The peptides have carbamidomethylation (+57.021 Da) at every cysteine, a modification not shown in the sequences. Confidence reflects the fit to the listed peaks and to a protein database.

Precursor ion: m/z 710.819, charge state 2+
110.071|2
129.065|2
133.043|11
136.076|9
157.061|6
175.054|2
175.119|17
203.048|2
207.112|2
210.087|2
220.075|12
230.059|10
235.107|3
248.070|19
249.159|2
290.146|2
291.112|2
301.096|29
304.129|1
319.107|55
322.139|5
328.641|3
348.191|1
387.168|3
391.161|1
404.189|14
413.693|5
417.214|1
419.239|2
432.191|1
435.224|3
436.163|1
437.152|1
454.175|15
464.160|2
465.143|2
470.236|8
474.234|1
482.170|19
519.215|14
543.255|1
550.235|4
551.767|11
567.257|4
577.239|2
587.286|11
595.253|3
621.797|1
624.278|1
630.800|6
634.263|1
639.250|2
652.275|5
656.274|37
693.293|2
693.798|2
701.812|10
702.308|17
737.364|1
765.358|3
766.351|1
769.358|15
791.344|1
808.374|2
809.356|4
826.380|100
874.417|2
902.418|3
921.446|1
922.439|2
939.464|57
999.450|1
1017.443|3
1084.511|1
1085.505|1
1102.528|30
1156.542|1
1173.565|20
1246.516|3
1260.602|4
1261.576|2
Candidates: {"CSAYLGLHDNDR": 0.99}
Modified residues: only the fixed ones
Formula: C58H89N19O21S
Intensity explained: 93%
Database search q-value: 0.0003
Termini: one end was not made by the enzyme
Order not shown by the fragments: none
Labelled peaks:
m/z 826.38: y7
m/z 939.46: y8
m/z 319.11: b3
m/z 656.27: y5
m/z 1102.53: y9
m/z 301.10: b3-H2O
m/z 1173.57: y10
m/z 248.07: b2
m/z 482.17: b4
m/z 175.12: y1
m/z 702.31: parent-NH3^2
m/z 454.18: a4
m/z 769.36: y6
m/z 404.19: y3
m/z 519.22: y4
m/z 220.08: a2
m/z 551.77: y9^2
m/z 133.04: a1
m/z 587.29: y10^2
m/z 701.81: parent-H2O^2
m/z 230.06: b2-H2O
m/z 136.08: imm. Y
m/z 470.24: y8^2
m/z 630.80: y11^2
m/z 413.69: y7^2
m/z 322.14: internal SAY
m/z 652.28: b6
m/z 1260.60: y11
m/z 567.26: a5
m/z 809.36: y7-NH3
m/z 1246.52: b11
m/z 1017.44: b9
m/z 765.36: b7
m/z 595.25: b5
m/z 902.42: b8
m/z 235.11: internal AY
m/z 435.22: internal SAYL
m/z 922.44: y8-NH3
m/z 464.16: b4-H2O
m/z 639.25: y5-NH3
m/z 290.15: y2
m/z 207.11: internal AY-CO
m/z 874.42: a8
m/z 808.37: y7-H2O
m/z 577.24: b5-H2O
m/z 291.11: a3
m/z 110.07: imm. H
m/z 1085.51: y9-NH3
m/z 737.36: a7
m/z 624.28: a6
m/z 1156.54: y10-NH3
m/z 634.26: b6-H2O
m/z 621.80: y11-H2O^2
m/z 921.45: y8-H2O
m/z 348.19: internal AYL
m/z 304.13: internal SAY-H2O
m/z 543.26: y9-NH3^2
m/z 1084.51: y9-H2O

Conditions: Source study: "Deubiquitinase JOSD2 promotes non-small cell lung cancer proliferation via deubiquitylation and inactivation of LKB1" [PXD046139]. This one is from Homo sapiens. Experimental condition: material: cell lysate affinity pull-down. Digestion was done with trypsin. Fragment spectra were generated by HCD and measured on Q Exactive Plus.